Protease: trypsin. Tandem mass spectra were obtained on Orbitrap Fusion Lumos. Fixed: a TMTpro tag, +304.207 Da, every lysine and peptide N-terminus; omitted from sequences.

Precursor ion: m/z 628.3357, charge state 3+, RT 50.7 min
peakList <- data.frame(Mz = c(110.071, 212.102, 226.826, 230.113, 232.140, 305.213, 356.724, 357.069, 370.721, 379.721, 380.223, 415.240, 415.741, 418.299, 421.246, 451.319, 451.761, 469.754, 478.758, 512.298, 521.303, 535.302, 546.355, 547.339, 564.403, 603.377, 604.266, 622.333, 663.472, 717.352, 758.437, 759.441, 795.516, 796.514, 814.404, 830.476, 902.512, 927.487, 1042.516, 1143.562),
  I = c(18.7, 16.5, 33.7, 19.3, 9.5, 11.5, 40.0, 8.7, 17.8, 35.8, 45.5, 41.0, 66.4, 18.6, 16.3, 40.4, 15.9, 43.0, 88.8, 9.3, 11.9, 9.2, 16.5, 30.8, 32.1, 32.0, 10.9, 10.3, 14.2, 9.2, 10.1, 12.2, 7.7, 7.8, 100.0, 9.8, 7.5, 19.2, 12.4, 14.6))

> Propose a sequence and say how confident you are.
1. LQGHTDIPLNEEGR	99%

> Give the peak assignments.
- immonium H, 110.071
- y2, 232.140
- whole tag, 305.213
- b4 2+, 370.721
- b1, 418.299
- b5 2+, 421.246
- b6-H2O 2+, 469.754
- b6 2+, 478.758
- b7 2+, 535.302
- b2, 546.355
- b3, 603.377
- y5, 604.266
- prec-H2O 3+, 622.333
- y6, 717.352
- y7, 814.404
- y8, 927.487
- y9, 1042.516
- y10, 1143.562

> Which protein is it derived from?
Phosphoglycerate mutase (B9G79_10645, A0A1Z3N941), residues 21 to 34.

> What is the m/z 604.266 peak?
The peak at m/z 604.266 is the ion y5, which here means the last 5 residues (NEEGR), charge 1+.